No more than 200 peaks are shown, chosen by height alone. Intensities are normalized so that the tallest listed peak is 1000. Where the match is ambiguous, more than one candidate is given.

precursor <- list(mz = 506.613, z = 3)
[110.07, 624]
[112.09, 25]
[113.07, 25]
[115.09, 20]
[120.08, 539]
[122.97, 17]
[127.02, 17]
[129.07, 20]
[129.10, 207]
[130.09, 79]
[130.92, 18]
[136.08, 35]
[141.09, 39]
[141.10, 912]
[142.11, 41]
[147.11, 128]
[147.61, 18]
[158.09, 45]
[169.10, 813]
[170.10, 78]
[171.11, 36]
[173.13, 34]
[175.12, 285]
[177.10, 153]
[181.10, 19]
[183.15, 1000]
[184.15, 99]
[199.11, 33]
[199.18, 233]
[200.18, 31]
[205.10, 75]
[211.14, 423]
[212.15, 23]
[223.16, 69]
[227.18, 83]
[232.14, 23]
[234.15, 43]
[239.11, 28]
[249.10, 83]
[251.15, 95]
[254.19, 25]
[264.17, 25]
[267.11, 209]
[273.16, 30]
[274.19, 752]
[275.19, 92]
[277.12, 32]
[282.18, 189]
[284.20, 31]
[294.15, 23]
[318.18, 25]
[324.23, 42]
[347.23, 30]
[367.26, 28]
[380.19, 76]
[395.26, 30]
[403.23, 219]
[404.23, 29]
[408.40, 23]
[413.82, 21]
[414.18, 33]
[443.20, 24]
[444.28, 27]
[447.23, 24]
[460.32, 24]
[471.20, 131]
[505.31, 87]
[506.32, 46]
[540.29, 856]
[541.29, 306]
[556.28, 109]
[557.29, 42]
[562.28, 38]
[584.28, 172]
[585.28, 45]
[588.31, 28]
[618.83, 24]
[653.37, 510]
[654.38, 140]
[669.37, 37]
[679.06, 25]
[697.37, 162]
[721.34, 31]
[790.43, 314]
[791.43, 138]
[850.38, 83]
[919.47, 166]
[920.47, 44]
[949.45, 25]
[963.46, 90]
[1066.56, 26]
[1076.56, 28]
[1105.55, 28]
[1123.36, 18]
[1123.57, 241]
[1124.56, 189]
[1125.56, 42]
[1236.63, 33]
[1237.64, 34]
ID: APILGFEHIHEVR
Est. probability: 99%
Modified residues: none
Chemical formula: C70H108N20O18
Explained intensity: 81%
Backbone bonds with an ion: 10 of 12
Organism: Helicobacter pylori
Observed mass: 1516.817 Da
Order not fixed by the main ion series: A1-P2, G5-F6
Labelled peaks: y(1) 175.12 | y(2) 274.19 | y(3) 403.23 | y(4) 540.29 | y(5) 653.37 | y(6) 790.43 | y(7) 919.47 | y(9) 1123.57 | y(9)^2 562.28 | y(10)^2 618.83 | b(2) 169.10 | b(3) 282.18 | b(4) 395.26 | y(1)-NH3 158.09 | y(9)-H2O 1105.55 | b(3)-H2O 264.17 | a(2) 141.10 | a(3) 254.19 | int(LG) 171.11 | int(GF-CO) 177.10 | int(PI-CO) 183.15 | int(IL-CO) 199.18 | int(GF) 205.10 | int(PI) 211.14 | int(HI-CO) 223.16 | int(IL) 227.18 | int(HI) 251.15 | int(FE) 277.12 | int(ILG) 284.20 | int(LGF) 318.18 | int(PIL) 324.23 | int(EHI) 380.19 | int(FEH) 414.18 | int(LGFE) 447.23 | int(GFEH) 471.20 | imm(H) 110.07 | imm(R-NH3) 112.09 | imm(F) 120.08 | a(2) 13C 142.11 | b(2) 13C 170.10 | int(PI-CO) 13C 184.15 | int(IL-CO) 13C 200.18 | int(PI) 13C 212.15 | y(2) 13C 275.19 | y(3) 13C 404.23 | y(4) 13C 541.29 | y(5) 13C 654.38 | y(6) 13C 791.43 | y(7) 13C 920.47 | y(9) 13C 1124.56 | y(9) 13C2 1125.56

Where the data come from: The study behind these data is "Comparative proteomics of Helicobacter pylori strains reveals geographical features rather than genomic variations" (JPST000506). Proteolysis was carried out with trypsin.